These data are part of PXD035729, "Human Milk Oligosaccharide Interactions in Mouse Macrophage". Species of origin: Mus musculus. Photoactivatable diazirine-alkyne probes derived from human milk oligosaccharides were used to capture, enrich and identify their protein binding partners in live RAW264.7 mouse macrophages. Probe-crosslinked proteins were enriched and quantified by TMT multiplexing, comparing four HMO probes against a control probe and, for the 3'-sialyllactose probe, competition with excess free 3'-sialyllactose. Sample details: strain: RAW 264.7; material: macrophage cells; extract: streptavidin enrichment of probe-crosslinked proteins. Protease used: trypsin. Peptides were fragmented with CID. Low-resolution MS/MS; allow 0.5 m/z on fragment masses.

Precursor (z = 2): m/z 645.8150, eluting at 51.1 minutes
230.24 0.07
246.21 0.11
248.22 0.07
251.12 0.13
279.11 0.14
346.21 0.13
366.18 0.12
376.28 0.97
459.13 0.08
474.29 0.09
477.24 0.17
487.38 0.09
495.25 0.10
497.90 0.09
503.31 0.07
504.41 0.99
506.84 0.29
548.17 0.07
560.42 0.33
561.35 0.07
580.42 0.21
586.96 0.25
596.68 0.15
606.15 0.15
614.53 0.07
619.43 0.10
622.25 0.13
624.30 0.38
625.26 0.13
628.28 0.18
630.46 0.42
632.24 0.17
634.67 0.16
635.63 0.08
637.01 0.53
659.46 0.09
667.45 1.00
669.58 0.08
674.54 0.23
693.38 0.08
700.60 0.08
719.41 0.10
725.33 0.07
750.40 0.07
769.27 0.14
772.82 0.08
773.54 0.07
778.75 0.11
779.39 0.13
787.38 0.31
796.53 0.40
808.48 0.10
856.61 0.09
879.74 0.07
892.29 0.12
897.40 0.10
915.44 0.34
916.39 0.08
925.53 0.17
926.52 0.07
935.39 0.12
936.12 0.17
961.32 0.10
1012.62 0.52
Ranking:
- MFSEEYQK(+229.16), probability 0.99
Modified residues: a TMT 6/10/11-plex tag on K8
Molecular formula: C55[13C]4H88N11[15N]O18S
From protein: Beta-glucuronidase (Gusb, P12265)
Species: Mus musculus
Measured neutral mass: 1289.615 Da
Order not fixed by the main ion series: none
Ions assigned: 376.28 [y1], 504.41 [y2], 667.45 [y3], 796.53 [y4], 925.53 [y5], 1012.62 [y6], 506.84 [y6(2+)], 580.42 [y7(2+)], 279.11 [b2], 366.18 [b3], 495.25 [b4], 624.30 [b5], 787.38 [b6], 915.44 [b7], 487.38 [y2-NH3], 477.24 [b4-H2O], 769.27 [b6-H2O], 897.40 [b7-H2O], 251.12 [a2], 637.01 [precursor-H2O(2+)], 625.26 [b5 iso1], 916.39 [b7 iso1], 926.52 [y5 iso1]